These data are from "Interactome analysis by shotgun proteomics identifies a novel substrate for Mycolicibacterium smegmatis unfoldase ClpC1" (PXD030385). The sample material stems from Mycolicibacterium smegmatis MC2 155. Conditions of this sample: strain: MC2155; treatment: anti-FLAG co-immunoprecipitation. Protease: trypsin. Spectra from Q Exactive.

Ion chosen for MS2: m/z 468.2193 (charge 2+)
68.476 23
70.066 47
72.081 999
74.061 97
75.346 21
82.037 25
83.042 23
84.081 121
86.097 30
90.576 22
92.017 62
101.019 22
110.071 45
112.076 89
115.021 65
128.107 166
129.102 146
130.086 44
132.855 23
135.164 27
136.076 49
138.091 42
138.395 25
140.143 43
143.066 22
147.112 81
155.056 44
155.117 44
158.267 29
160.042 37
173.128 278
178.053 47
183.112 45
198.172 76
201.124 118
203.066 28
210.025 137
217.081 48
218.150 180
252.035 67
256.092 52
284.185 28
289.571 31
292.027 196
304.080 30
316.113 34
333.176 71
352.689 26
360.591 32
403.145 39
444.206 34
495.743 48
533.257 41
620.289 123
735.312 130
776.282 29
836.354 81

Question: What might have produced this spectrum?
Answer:
1) VTDSAEDAK - 99%

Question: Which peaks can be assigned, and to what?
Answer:
m/z 72.081: immonium V
m/z 74.061: immonium T
m/z 84.081: immonium K-NH3
m/z 129.102: y1-H2O
m/z 130.086: y1-NH3
m/z 147.112: y1
m/z 173.128: a2
m/z 183.112: b2-H2O
m/z 201.124: b2
m/z 203.066: internal DS
m/z 217.081: internal TD
m/z 218.150: y2
m/z 316.113: internal AED
m/z 333.176: y3
m/z 403.145: internal DSAE
m/z 444.206: y4-H2O
m/z 533.257: y5
m/z 620.289: y6
m/z 735.312: y7
m/z 836.354: y8